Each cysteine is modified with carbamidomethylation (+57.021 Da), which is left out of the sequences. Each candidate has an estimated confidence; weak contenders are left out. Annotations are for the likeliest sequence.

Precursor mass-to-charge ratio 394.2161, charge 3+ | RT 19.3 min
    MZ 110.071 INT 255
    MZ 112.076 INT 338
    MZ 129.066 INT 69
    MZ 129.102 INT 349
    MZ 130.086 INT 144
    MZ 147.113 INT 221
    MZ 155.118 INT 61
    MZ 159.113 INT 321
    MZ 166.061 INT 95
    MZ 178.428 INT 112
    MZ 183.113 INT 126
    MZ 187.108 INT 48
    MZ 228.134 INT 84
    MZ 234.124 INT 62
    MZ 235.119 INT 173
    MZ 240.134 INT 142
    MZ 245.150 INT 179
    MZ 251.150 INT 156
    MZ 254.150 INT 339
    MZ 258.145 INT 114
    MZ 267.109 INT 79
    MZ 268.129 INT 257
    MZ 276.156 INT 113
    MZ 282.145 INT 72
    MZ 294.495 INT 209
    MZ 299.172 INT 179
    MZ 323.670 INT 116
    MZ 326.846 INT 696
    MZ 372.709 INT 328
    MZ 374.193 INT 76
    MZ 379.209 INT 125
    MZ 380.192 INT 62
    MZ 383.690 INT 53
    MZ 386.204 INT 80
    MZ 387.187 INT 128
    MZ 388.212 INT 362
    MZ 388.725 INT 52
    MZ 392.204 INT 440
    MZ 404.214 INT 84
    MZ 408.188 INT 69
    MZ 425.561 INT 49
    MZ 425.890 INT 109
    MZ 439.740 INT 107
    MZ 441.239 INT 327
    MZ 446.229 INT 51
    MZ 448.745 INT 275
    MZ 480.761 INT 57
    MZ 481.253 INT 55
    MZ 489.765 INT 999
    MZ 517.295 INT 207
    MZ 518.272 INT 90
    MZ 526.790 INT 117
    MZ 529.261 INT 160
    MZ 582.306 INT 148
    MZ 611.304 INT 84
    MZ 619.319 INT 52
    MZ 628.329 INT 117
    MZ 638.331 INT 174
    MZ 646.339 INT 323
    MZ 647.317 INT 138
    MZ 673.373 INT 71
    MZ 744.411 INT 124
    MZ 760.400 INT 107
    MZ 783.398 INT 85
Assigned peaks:
ion	m/z
y1	147.11
y2	276.16
y3	404.21
y4	517.30
y5	646.34
y5 2+	323.67
y6	783.40
y6 2+	392.20
y7 2+	448.75
y8 2+	526.79
y1-H2O	129.10
y1-NH3	130.09
y2-H2O	258.15
y3-H2O	386.20
y3-NH3	387.19
y5-H2O	628.33
y6-NH3 2+	383.69
y7-H2O 2+	439.74
b2-NH3	268.13
b4-NH3	518.27
b5-NH3	647.32
b6-NH3	760.40
precursor-H2O 3+	388.21
internal-LHE	380.19
imm(H)	110.07
Proposed peptide: QK(+27.99)LHELQEK (90%)
Modifications: formylation on K2
Theoretical neutral mass: 1179.6248 Da
Precursor mass error: +1.4 ppm
Intensity explained: 40%
Bond coverage: 8 of 8
Species: Homo sapiens
Precursor neutral mass: 1179.626 Da

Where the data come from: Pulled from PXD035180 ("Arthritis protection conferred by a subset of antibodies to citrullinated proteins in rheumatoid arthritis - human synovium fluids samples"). Sample organism: Homo sapiens. Sample details: material: synovial fluid, immunoprecipitated; clinical group: rheumatoid arthritis. Proteins were cut into peptides with trypsin. The peptide ions were fragmented by HCD; the mass spectrometer was Orbitrap Fusion Lumos.